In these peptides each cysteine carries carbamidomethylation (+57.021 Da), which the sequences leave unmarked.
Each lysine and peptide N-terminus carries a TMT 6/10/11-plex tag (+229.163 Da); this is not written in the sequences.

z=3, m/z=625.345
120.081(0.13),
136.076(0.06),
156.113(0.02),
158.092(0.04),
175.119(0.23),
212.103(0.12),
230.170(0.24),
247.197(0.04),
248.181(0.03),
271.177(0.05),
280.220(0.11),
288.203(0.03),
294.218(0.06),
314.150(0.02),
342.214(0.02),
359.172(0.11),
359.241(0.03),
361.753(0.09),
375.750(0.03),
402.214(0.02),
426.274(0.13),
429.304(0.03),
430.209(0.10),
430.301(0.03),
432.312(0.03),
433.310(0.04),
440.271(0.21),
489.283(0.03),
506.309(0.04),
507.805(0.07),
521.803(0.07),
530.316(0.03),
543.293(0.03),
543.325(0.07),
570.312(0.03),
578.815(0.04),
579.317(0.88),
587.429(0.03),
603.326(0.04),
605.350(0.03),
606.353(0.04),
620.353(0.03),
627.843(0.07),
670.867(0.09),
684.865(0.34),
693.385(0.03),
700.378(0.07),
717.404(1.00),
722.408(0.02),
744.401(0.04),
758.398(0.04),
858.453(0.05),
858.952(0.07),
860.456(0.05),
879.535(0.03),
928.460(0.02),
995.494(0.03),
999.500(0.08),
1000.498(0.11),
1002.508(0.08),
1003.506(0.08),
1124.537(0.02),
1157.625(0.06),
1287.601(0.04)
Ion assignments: [(175.119, "y1"), (288.203, "y2"), (359.241, "y3"), (506.309, "y4"), (620.353, "y5"), (717.404, "y6"), (995.494, "y8"), (1124.537, "y9"), (1287.601, "y10"), (587.429, "b1"), (294.218, "b1^2+"), (375.750, "b2^2+"), (879.535, "b3"), (440.271, "b3^2+"), (521.803, "b4^2+"), (1157.625, "b5"), (579.317, "b5^2+"), (627.843, "b6^2+"), (684.865, "b7^2+"), (758.398, "b8^2+"), (158.092, "y1-NH3"), (271.177, "y2-NH3"), (342.214, "y3-NH3"), (489.283, "y4-NH3"), (603.326, "y5-NH3"), (700.378, "y6-NH3"), (570.312, "b5-H2O^2+"), (212.103, "int PN"), (359.172, "int PNF"), (430.209, "int PNFA"), (543.293, "int PNFAI"), (120.081, "imm. F"), (136.076, "imm. Y"), (230.170, "whole tag")]
Peptide call: KYEYDPNFAIR
Match confidence: 99%
Alternatives: none in contention
Modified residues: only the fixed ones | Elemental formula: C82[13C]8H134N18[15N]2O23 | Theoretical neutral mass: 1873.0140 Da | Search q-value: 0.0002 | From protein: 5'-nucleotidase domain containing 3 (Nt5dc3, D3ZAI6) | Location: 136-146 | Species: Rattus norvegicus | Neutral mass: 1873.013 Da

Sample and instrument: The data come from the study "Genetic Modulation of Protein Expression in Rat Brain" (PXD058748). Organism(s): Rattus norvegicus. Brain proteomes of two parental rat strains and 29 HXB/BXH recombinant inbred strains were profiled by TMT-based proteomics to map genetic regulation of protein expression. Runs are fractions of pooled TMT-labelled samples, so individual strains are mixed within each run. Recorded for this sample: material: whole brain. Proteins were cut into peptides with trypsin. Instrument: Orbitrap Fusion, HCD.